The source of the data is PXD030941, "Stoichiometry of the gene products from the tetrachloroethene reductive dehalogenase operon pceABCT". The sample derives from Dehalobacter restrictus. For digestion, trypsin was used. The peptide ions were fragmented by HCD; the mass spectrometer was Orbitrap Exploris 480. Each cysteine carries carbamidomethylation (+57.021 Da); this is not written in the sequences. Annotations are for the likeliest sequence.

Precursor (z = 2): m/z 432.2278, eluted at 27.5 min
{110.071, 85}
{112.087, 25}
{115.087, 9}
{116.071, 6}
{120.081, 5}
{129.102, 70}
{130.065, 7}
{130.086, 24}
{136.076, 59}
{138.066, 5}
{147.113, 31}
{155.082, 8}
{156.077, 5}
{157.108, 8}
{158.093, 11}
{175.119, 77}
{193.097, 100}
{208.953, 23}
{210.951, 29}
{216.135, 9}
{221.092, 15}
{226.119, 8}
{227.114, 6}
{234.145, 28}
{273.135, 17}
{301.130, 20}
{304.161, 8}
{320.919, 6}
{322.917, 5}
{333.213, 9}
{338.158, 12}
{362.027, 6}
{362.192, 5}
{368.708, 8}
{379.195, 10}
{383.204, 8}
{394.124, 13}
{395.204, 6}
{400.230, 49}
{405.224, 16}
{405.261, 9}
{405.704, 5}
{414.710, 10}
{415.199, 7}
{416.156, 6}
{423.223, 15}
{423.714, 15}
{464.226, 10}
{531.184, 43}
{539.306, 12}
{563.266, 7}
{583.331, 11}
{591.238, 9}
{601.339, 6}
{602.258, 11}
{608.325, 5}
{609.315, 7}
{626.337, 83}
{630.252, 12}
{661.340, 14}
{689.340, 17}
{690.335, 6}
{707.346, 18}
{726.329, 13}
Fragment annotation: 175.119 y1 +R, 400.230 y3 +PQ, 221.092 b2 +GY, 464.226 b4 +SR, 689.340 b6 +PQ, 157.108 y1-H2O, 158.093 y1-NH3, 383.204 y3-NH3, 539.306 y4-NH3, 626.337 y5-NH3, 395.204 y6-NH3 2+, 193.097 a2, 661.340 a6, 423.223 precursor-H2O 2+, 423.714 precursor-NH3 2+, 112.087 imm(R-NH3), 136.076 imm(Y)
Peptide candidates: {"GYSRPQR": "tentative, 60%"}
Neutral mass: 862.441 Da